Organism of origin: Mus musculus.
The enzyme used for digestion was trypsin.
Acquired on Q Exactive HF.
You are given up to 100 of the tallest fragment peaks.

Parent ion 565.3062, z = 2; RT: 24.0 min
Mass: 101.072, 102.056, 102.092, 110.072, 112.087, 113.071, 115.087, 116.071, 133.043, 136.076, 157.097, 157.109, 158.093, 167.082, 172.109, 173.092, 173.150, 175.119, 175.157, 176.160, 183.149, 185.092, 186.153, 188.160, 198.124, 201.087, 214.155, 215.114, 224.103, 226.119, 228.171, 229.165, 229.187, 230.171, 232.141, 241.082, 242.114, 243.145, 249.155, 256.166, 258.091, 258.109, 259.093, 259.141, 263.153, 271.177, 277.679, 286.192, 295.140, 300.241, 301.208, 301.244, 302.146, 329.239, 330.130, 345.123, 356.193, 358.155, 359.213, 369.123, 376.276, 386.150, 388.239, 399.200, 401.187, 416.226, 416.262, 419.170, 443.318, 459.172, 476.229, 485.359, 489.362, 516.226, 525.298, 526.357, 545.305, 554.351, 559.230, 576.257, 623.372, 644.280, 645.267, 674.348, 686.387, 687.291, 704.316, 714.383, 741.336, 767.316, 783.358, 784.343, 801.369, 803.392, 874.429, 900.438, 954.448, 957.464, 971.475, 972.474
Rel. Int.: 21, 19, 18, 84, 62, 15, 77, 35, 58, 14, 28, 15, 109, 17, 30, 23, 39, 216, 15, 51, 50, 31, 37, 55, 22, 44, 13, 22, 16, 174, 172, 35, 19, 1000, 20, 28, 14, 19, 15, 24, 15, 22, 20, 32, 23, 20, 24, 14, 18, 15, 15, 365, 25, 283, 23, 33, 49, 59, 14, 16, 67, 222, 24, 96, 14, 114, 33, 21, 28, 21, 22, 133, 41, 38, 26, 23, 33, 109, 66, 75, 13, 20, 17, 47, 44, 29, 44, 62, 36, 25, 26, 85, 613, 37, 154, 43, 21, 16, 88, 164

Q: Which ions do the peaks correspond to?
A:
mz,ion
175.119,y1
232.141,y2
416.226,y4
576.257,y5
704.316,y6
801.369,y7
401.187,y7^2+
329.239,b1
554.351,b3
714.383,b4
157.109,y1-H2O
158.093,y1-NH3
215.114,y2-NH3
302.146,y3-NH3
399.200,y4-NH3
559.230,y5-NH3
687.291,y6-NH3
783.358,y7-H2O
784.343,y7-NH3
301.244,a1
526.357,a3
686.387,a4
224.103,PSG-H2O internal
242.114,PSG internal
345.123,C[+57.0215]PS internal
386.150,PQC[+57.0215] internal
101.072,Q immonium
112.087,R-NH3 immonium
133.043,C(cam) immonium
230.171,whole tag

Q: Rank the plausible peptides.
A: [+229.1629]-VPQC[+57.0215]PSGR
Conf.: very strong

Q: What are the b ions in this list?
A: b1, b3 and b4.